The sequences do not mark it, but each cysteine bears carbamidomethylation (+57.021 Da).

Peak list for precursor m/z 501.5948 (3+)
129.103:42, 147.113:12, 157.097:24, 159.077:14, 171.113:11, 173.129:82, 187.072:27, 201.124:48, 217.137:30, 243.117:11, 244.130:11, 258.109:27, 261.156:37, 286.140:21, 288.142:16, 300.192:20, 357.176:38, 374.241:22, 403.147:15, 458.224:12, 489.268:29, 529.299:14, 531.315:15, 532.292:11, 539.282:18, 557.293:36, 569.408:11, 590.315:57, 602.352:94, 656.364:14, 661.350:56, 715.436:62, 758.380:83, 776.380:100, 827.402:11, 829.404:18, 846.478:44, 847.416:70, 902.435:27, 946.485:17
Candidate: SLVAGEVADATDINK, 99%
Modifications: none
Molecular formula: C63H107N17O25
Calculated mass: 1501.7624 Da
Precursor mass error: +0.1 ppm
Backbone bonds with an ion: 11 of 14
Measured neutral mass: 1501.763 Da
Order taken from the database: S1-L2, A4-E6
Labelled peaks:
129.103:42 y1-H2O, 147.113:12 y1, 157.097:24 ?, 159.077:14 int(GE-CO), 171.113:11 int(VA), 173.129:82 a2, 187.072:27 int(GE), 201.124:48 b2, 217.137:30 ?, 243.117:11 ?, 244.130:11 y2-NH3, 258.109:27 int(AGE), 261.156:37 y2, 286.140:21 int(GEV), 288.142:16 ?, 300.192:20 b3, 357.176:38 int(VAGE), 374.241:22 y3, 403.147:15 int(DATD), 458.224:12 ?, 489.268:29 y4, 529.299:14 a6, 531.315:15 ?, 532.292:11 ?, 539.282:18 b6-H2O, 557.293:36 b6, 569.408:11 ?, 590.315:57 y5, 602.352:94 ?, 656.364:14 b7, 661.350:56 y6, 715.436:62 ?, 758.380:83 ?, 776.380:100 y7, 827.402:11 ?, 829.404:18 y8-H2O, 846.478:44 ?, 847.416:70 y8, 902.435:27 ?, 946.485:17 y9

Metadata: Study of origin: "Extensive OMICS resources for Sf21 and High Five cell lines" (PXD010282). The study covers Spodoptera frugiperda and Trichoplusia ni. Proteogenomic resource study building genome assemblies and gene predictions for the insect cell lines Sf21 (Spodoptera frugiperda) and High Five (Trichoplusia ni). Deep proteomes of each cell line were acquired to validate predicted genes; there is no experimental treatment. The protein sample was treated with trypsin for digestion. The software merged each recognised isotope cluster into one peak at charge 1.